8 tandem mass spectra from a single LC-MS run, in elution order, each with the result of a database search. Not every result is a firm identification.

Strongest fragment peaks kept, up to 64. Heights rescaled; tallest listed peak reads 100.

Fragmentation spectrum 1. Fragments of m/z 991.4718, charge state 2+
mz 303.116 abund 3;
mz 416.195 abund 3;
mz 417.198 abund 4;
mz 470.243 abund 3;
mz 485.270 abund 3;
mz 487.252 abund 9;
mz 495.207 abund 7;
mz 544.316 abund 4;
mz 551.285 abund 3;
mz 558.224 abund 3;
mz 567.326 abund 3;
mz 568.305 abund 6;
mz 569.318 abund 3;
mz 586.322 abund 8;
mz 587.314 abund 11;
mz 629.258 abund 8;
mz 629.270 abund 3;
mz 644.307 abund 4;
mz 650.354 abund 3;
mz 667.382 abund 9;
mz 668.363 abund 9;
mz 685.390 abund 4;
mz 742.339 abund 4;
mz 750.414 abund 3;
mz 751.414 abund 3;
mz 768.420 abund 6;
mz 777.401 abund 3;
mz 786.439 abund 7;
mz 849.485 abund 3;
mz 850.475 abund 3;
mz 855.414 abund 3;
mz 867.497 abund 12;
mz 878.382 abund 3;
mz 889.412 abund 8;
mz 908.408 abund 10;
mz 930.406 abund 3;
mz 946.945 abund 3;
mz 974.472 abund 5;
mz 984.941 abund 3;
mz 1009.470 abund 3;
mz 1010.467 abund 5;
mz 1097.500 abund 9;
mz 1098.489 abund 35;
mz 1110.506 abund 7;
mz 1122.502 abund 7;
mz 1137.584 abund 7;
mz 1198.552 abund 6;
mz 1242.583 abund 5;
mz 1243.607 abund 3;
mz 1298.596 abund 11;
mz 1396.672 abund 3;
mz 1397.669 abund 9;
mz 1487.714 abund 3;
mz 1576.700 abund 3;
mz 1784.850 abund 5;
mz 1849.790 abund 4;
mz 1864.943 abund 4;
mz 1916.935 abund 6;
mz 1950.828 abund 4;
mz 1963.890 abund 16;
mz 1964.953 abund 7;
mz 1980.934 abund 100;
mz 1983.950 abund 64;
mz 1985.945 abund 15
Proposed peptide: C(pam)QLLDDLTTSEM(ox)EQLR
Estimated confidence: 0.90
Ions assigned:
303.116  b(2)
416.195  b(3)
644.307  b(5)
908.408  y(7)
1009.470  y(8)
1110.506  y(9)

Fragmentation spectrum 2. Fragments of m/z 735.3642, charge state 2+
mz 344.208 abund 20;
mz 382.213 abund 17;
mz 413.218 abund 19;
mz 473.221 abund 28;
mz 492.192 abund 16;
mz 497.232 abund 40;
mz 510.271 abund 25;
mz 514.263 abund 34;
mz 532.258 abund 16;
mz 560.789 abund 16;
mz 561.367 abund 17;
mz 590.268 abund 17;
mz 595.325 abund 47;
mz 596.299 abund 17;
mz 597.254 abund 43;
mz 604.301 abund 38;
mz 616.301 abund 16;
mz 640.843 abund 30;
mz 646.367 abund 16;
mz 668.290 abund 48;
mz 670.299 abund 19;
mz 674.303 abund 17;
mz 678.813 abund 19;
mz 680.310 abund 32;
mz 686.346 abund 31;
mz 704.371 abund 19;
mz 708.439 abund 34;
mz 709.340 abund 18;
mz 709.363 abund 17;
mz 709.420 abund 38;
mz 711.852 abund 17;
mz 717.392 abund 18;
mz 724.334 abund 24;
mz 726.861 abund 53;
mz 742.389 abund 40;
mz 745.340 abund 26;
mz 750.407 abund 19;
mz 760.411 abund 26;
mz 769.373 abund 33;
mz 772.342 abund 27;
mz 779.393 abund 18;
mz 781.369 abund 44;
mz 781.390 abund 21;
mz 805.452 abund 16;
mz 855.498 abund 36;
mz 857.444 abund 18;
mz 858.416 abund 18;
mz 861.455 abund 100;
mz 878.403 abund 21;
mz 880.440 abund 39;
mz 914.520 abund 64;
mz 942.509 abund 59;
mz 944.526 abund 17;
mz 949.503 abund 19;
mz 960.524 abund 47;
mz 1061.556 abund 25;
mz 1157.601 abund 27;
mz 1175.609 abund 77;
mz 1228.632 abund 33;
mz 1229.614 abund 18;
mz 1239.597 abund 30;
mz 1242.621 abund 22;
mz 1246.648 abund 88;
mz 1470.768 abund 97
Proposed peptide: MVIDMVLATDM(ox)SK
Estimated confidence: 0.90
Ions assigned:
497.232  y(9)-H2O^2
590.268  b(5)
597.254  y(5)
668.290  y(6)
781.369  y(7)
880.440  y(8)
1239.597  y(11)

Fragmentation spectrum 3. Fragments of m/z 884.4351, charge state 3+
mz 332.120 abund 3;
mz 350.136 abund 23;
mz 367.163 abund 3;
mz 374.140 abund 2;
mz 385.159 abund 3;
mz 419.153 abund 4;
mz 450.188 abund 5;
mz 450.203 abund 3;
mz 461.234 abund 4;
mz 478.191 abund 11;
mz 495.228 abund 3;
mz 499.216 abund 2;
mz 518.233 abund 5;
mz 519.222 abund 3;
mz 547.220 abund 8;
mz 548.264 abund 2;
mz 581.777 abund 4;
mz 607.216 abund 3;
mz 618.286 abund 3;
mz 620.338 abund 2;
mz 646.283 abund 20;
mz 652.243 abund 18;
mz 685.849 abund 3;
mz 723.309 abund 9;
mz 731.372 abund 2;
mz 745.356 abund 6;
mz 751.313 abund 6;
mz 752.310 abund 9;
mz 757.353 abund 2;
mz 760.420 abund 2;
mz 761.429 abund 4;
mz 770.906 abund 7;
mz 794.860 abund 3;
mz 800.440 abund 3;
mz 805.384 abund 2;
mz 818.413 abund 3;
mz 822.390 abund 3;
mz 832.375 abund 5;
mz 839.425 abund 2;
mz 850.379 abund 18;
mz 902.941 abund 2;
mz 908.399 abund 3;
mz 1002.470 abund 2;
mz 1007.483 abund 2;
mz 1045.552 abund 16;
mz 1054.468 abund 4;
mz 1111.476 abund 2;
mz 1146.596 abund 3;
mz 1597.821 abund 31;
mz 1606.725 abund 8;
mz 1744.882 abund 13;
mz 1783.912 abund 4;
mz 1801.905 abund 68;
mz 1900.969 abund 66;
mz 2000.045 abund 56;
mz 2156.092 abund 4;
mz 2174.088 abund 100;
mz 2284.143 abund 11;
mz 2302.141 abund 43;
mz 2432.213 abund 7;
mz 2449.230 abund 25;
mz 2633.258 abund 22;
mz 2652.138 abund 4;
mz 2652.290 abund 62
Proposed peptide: SDFQC(pam)VVGFGGIHSTPSTVLSDQAK
Estimated confidence: 0.99
Ions assigned:
332.120  b(3)-H2O
350.136  b(3)
461.234  y(4)
478.191  b(4)
548.264  y(5)
652.243  b(5)
685.849  y(13)^2
723.309  a(6)
751.313  b(6)
760.420  y(7)
770.906  y(15)^2
794.860  b(15)-H2O^2
832.375  b(7)-H2O
850.379  b(7)
1045.552  y(10)
1054.468  b(9)
1111.476  b(10)
1146.596  y(11)
1597.821  y(16)
1606.725  b(15)
1744.882  y(17)
1783.912  y(18)-H2O
1801.905  y(18)
1900.969  y(19)
2000.045  y(20)
2156.092  y(21)-H2O
2174.088  y(21)
2284.143  y(22)-H2O
2302.141  y(22)
2432.213  y(23)-NH3
2449.230  y(23)

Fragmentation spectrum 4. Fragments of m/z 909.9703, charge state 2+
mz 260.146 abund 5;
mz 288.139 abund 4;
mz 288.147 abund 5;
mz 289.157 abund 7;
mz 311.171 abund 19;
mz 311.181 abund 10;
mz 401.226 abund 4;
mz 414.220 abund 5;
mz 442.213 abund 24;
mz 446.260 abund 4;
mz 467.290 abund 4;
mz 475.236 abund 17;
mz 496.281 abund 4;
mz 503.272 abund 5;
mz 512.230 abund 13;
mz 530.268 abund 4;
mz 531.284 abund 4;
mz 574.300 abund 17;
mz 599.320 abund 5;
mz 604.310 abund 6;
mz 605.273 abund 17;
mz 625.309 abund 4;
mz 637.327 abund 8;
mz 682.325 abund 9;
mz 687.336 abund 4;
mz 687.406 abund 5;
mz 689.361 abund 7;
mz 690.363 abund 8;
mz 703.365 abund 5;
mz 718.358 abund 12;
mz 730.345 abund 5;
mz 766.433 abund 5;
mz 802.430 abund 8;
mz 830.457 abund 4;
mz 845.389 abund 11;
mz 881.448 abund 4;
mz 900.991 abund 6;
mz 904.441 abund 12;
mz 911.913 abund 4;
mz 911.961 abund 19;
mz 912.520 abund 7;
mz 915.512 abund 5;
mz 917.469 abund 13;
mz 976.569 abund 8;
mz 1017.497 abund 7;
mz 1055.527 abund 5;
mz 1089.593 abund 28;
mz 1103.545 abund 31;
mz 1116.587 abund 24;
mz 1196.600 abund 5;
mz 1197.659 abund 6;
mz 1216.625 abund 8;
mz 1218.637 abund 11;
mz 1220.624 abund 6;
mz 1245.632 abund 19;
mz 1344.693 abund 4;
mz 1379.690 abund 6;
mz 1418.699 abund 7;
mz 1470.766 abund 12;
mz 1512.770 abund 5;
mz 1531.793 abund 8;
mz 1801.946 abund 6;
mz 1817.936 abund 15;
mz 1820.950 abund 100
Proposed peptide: C(pam)IIEAEPLEIIYDAR
Estimated confidence: 0.90
Ions assigned:
260.146  a(2)
288.139  b(2)
401.226  b(3)
530.268  b(4)
637.327  y(5)
730.345  b(6)
1089.593  y(9)
1218.637  y(10)
1418.699  y(12)
1531.793  y(13)

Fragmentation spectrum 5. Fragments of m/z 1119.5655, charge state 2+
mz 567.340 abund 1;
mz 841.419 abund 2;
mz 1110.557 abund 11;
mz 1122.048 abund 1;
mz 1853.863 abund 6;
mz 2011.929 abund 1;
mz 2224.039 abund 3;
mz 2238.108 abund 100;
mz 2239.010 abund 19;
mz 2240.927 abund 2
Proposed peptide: LLGTPTEETWPGVTAFSEFR
Estimated confidence: 0.60
Ions assigned:
841.419  b(8)
1110.557  y(10)
1853.863  y(16)
2011.929  y(18)
2238.108  p

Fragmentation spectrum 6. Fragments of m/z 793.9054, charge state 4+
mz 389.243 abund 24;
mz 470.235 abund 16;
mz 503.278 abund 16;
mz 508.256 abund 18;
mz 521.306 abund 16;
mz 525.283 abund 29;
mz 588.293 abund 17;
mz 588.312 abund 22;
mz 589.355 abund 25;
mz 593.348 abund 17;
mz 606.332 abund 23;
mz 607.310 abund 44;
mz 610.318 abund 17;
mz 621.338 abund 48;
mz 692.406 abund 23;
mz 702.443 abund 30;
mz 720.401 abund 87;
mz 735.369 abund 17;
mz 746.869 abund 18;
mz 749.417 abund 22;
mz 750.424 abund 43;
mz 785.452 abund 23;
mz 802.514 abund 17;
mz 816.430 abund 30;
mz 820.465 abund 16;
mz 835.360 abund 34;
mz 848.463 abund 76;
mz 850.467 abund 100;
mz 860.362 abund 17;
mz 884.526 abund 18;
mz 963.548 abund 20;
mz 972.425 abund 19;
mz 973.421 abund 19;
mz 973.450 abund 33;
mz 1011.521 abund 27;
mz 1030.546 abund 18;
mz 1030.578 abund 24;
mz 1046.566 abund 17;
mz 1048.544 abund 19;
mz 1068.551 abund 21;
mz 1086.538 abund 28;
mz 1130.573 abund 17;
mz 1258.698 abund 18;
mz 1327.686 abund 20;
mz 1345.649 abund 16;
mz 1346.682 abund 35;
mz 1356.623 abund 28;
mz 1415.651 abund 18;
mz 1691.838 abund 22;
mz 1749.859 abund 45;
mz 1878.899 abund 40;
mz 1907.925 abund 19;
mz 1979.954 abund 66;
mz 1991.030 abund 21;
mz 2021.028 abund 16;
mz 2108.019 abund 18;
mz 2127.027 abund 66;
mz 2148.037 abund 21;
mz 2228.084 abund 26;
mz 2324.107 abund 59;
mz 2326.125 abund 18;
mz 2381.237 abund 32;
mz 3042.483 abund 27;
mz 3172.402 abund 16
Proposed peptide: IEGHLAVQPTFTEGSLFFLLHGEEC(pam)AQK
Estimated confidence: 0.90
Ions assigned:
588.312  b(11)-H2O^2
621.338  b(6)
692.406  a(7)
720.401  b(7)
746.869  y(12)^2
820.465  a(8)
835.360  y(7)
848.463  b(8)
972.425  y(8)
973.421  y(8) iso1
1046.566  b(10)
1345.649  y(11)
1749.859  y(15)
1878.899  y(16)
1979.954  y(17)
2127.027  y(18)
2228.084  y(19)
3042.483  y(27)-NH3

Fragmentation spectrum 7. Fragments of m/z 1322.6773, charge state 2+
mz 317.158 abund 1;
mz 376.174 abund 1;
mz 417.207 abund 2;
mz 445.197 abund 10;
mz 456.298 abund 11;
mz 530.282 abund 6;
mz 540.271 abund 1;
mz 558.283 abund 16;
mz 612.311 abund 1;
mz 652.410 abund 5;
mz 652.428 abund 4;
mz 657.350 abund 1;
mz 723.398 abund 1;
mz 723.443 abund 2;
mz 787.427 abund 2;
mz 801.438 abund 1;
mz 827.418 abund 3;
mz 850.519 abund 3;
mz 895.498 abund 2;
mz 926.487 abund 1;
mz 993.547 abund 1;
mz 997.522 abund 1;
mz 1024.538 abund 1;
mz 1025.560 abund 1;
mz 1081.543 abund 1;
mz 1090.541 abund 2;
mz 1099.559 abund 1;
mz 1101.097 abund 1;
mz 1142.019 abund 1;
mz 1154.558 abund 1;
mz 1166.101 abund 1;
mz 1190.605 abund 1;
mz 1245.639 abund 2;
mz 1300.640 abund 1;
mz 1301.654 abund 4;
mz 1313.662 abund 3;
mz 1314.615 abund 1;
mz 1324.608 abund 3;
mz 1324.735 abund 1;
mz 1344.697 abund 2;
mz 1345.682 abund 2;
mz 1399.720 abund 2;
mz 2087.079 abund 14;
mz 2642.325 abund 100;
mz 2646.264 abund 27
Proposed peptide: SEVEIPATVTAFVFEEDGAPVPALR
Estimated confidence: 0.90
Ions assigned:
445.197  b(4)
456.298  y(4)
530.282  a(5)
540.271  b(5)-H2O
558.283  b(5)
652.410  y(6)
723.443  y(7)
827.418  b(8)
895.498  y(9)
926.487  b(9)
1024.538  y(10)
1245.639  b(12)
1300.640  y(12)
1313.662  p-H2O^2
1344.697  b(13)
1399.720  y(13)
2087.079  y(20)

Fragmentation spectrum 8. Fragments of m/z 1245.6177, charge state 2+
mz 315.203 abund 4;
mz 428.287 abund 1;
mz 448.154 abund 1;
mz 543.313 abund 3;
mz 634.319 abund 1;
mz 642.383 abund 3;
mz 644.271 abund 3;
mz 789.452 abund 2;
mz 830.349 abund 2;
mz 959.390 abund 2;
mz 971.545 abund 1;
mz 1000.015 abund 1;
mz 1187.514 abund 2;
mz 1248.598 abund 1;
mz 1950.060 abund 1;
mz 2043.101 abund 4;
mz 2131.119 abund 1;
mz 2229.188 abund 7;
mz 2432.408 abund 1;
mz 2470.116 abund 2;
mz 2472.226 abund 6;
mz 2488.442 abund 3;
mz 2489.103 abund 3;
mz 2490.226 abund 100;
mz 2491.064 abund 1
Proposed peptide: C(pam)GESPVWEEVSNSLLFVDIPAK
Estimated confidence: 0.90
Ions assigned:
315.203  y(3)
428.287  y(4)
448.154  b(4)
543.313  y(5)
642.383  y(6)
644.271  b(6)
789.452  y(7)
830.349  b(7)
959.390  b(8)
1187.514  b(10)
2043.101  y(18)
2490.226  p

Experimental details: organism=Homo sapiens. Conditions of this sample: material: cerebral cortex; clinical group: chronic traumatic encephalopathy; extract: sarkosyl-insoluble fraction. The proteins were cleaved with trypsin. Mass spectrometer: timsTOF Pro.